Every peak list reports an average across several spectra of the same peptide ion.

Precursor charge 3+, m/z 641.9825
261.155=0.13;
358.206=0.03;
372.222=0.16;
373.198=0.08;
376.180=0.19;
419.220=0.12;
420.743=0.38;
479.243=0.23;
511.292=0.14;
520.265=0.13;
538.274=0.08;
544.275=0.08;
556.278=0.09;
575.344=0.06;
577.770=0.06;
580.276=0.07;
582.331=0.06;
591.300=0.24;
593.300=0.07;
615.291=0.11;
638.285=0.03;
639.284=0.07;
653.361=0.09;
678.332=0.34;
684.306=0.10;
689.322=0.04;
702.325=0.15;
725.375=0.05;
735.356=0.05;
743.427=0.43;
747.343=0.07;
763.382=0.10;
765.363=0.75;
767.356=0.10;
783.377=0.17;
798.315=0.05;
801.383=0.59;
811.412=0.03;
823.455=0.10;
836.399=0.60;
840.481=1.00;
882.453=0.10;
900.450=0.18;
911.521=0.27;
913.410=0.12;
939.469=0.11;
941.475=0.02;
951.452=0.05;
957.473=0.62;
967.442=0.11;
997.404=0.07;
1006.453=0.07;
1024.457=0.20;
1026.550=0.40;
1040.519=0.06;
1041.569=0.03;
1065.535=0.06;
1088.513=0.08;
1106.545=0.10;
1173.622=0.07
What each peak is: {"261.155": "y3", "419.220": "y5", "479.243": "b9++", "520.265": "y6", "580.276": "b11++", "591.300": "y7", "615.291": "b5", "678.332": "y8", "684.306": "b6-H2O", "702.325": "b6", "747.343": "y9-H2O", "765.363": "y9", "783.377": "b7-H2O", "801.383": "b7", "836.399": "y10", "882.453": "b8-H2O", "900.450": "b8", "939.469": "b9-H2O", "957.473": "b9", "967.442": "y11", "1006.453": "y12-H2O", "1024.457": "y12", "1088.513": "b10"}
Suggested sequence: KEDLESVVGMASSATASGGK 0.99
PTMs: none | Monoisotopic mass: 1922.9255 Da | Matched intensity: 52% | Bond coverage: 12 of 19 | Order taken from the database: K1-E5, A16-S17, G18-K20

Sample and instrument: This sample is of Zea mays origin. Fragmentation: CID.